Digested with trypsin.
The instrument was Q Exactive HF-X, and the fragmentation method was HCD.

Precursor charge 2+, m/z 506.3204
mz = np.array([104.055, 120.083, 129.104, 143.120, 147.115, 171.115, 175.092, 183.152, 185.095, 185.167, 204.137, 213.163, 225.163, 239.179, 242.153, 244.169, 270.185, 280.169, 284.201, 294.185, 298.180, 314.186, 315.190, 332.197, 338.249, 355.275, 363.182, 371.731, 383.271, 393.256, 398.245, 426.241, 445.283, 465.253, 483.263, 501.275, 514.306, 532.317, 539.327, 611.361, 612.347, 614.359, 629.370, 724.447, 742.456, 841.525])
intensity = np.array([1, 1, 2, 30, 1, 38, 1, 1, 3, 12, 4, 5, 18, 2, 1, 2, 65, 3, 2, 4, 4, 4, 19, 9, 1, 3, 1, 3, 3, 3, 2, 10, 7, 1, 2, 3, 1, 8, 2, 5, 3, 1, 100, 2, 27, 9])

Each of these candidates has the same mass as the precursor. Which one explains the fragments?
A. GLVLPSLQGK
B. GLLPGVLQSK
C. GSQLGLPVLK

A, namely GLVLPSLQGK.

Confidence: 99%
Peak labels: 129.104 -> y(1)-H2O, 143.120 -> a(2), 147.115 -> y(1), 171.115 -> b(2), 185.095 -> int PS, 185.167 -> int LV-CO, 204.137 -> y(2), 213.163 -> int LV, 242.153 -> int LQ, 270.185 -> b(3), 280.169 -> int LPS-H2O, 298.180 -> int LPS, 314.186 -> y(3)-H2O, 315.190 -> y(6)++, 332.197 -> y(3), 355.275 -> a(4), 371.731 -> y(7)++, 383.271 -> b(4), 426.241 -> int PSLQ, 445.283 -> y(4), 483.263 -> int PSLQG, 514.306 -> y(5)-H2O, 532.317 -> y(5), 611.361 -> y(6)-H2O, 612.347 -> y(6)-NH3, 629.370 -> y(6), 724.447 -> y(7)-H2O, 742.456 -> y(7), 841.525 -> y(8)